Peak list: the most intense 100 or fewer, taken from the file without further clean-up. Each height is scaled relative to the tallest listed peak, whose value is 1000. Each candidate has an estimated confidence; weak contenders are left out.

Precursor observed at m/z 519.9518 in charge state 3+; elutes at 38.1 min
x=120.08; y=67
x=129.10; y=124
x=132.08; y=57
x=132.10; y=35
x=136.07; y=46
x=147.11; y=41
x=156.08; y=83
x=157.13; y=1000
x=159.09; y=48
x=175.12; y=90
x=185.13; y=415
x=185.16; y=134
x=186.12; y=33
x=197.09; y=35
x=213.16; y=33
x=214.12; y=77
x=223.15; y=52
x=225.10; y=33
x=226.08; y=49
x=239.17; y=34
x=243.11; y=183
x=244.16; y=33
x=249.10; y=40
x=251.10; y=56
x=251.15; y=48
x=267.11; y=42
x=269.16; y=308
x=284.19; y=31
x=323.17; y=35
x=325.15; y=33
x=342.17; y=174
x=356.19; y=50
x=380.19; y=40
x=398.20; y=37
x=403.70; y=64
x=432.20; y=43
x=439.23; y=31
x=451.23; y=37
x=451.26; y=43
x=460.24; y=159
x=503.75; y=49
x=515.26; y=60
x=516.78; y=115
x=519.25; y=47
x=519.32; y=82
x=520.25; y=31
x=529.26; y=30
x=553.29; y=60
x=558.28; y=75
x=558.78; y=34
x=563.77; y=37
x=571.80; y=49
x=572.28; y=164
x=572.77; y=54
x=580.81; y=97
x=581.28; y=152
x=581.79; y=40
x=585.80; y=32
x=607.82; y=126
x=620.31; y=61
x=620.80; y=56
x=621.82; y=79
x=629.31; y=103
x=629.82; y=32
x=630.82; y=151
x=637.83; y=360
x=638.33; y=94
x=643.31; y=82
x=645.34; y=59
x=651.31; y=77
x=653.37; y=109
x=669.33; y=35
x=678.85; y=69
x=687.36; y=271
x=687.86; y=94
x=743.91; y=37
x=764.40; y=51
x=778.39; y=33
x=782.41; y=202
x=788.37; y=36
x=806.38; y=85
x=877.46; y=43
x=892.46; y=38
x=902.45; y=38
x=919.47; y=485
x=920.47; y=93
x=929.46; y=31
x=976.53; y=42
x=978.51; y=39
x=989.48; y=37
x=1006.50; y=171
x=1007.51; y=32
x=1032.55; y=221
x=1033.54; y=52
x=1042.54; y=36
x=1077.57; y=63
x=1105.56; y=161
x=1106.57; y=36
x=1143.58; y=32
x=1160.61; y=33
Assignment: ALVNQLHERVEHI
Posterior probability: 99%
Runners-up: none close
Theoretical neutral mass: 1556.8423 Da
Error: -5.6 ppm
Share of listed intensity explained: 61%
Bonds covered: 11 of 12
Organism: Homo sapiens
Neutral mass: 1556.834 Da
Interpreted peaks: 132.10 [y1], 157.13 [a2], 185.13 [b2], 185.16 [internal LV-CO], 186.12 [internal VN-CO], 213.16 [internal LV], 214.12 [internal VN], 243.11 [internal NQ], 249.10 [internal HE-H2O], 251.15 [y2-H2O], 267.11 [internal HE], 269.16 [y2], 284.19 [b3], 342.17 [internal VNQ], 356.19 [internal NQL], 380.19 [y3-H2O], 398.20 [y3], 451.23 [y7-H2O²⁺], 460.24 [y7²⁺], 516.78 [y8²⁺], 571.80 [y9-H2O²⁺], 580.81 [y9²⁺], 629.31 [y10-NH3²⁺], 629.82 [y10-NH3²⁺ 13C], 637.83 [y10²⁺], 638.33 [y10²⁺ 13C], 645.34 [b11²⁺], 653.37 [y5], 678.85 [y11-NH3²⁺], 687.36 [y11²⁺], 687.86 [y11²⁺ 13C], 743.91 [y12²⁺], 764.40 [y6-H2O], 782.41 [y6], 902.45 [y7-NH3], 919.47 [y7], 920.47 [y7 13C], 1032.55 [y8], 1033.54 [y8 13C], 1143.58 [y9-NH3], 1160.61 [y9]

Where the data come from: The biological source of the sample is Homo sapiens. Conditions of this sample: clinical group: histologically normal; time: fetal; material: liver; extract: basic reversed-phase peptide fractionation; method: basic reversed-phase fractionation, LTQ Orbitrap Elite; fraction: 04. The spectra were recorded with HCD fragmentation.